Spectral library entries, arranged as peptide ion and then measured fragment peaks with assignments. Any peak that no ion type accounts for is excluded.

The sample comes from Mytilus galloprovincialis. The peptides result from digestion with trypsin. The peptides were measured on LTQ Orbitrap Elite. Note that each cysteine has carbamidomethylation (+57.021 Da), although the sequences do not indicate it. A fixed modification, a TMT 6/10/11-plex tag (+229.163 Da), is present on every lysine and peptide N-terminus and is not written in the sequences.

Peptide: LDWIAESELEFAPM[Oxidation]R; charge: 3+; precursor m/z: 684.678
- 102.054;200 [E immonium]
- 120.080;292 [F immonium]
- 175.119;168 [y_1]
- 230.170;381 [cleaved tag]
- 343.254;142 [b_1]
- 355.207;296 [y_3-CH4SO]
- 419.206;118 [y_3]
- 426.246;118 [y_4-CH4SO]
- 458.280;862 [b_2]
- 573.314;604 [y_5-CH4SO]
- 616.359;306 [a_3]
- 637.311;189 [y_5]
- 644.359;999 [b_3]
- 702.353;241 [y_6-CH4SO]
- 757.444;587 [b_4]
- 828.474;262 [b_5]
- 957.518;211 [b_6]
Certainty: 99%

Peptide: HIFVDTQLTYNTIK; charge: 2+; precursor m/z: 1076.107
- 110.070;23 [H immonium]
- 136.075;25 [Y immonium]
- 230.168;999 [cleaved tag]
- 316.147;21 [internal VDT]
- 339.232;277 [a_1]
- 345.138;23 [internal DTQ]
- 367.227;767 [b_1]
- 376.273;249 [y_1]
- 379.157;32 [internal TYN]
- 452.315;70 [a_2]
- 480.309;374 [b_2]
- 489.356;93 [y_2]
- 590.405;93 [y_3]
- 599.381;65 [a_3]
- 627.377;275 [b_3]
- 698.449;44 [a_4]
- 704.448;67 [y_4]
- 726.444;128 [b_4]
- 841.471;196 [b_5]
- 867.507;88 [y_5]
- 924.502;20 [b_6-H2O]
- 942.513;56 [b_6]
- 968.547;28 [y_6]
- 1042.576;31 [a_7]
- 1070.570;83 [b_7]
- 1081.629;36 [y_7]
- 1183.648;32 [b_8]
- 1310.738;29 [y_9]
Certainty: 99%

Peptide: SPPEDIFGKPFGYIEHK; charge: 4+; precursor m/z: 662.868
- 110.070;172 [H immonium]
- 120.080;230 [F immonium]
- 136.075;201 [Y immonium]
- 230.168;999 [cleaved tag]
- 257.169;96 [y_2^2]
- 289.205;88 [a_1]
- 302.148;60 [internal PFG]
- 312.685;41 [y_3-H2O^2]
- 317.200;320 [b_1]
- 324.153;31 [internal PPE]
- 342.127;70 [internal PED]
- 376.273;582 [y_1]
- 414.253;38 [b_2]
- 439.178;173 [internal PPED]
- 513.331;303 [y_2]
- 562.351;164 [internal FGK]
- 624.362;65 [y_3-H2O]
- 640.346;142 [b_4]
- 642.372;293 [y_3]
- 659.404;35 [internal FGKP]
- 675.434;32 [internal IFGK]
- 755.371;756 [b_5]
- 755.456;78 [y_4]
- 868.455;92 [b_6]
- 975.539;68 [y_6]
- 1015.524;30 [b_7]
- 1219.652;96 [y_8]
- 1401.802;64 [a_9]
- 1429.796;196 [b_9]
Certainty: 99%

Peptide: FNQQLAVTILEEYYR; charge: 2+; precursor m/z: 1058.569
- 136.076;192 [Y immonium]
- 158.093;98 [y_1-NH3]
- 175.119;340 [y_1]
- 230.170;999 [cleaved tag]
- 321.156;156 [y_2-NH3]
- 338.183;93 [y_2]
- 349.244;218 [a_1]
- 371.168;83 [internal NQQ]
- 377.238;202 [b_1]
- 463.286;110 [a_2]
- 491.281;160 [b_2]
- 591.347;80 [a_3]
- 619.340;235 [b_3]
- 630.287;145 [y_4]
- 747.399;360 [b_4]
- 860.483;175 [b_5]
- 931.518;243 [b_6]
- 1030.583;147 [b_7]
Certainty: 99%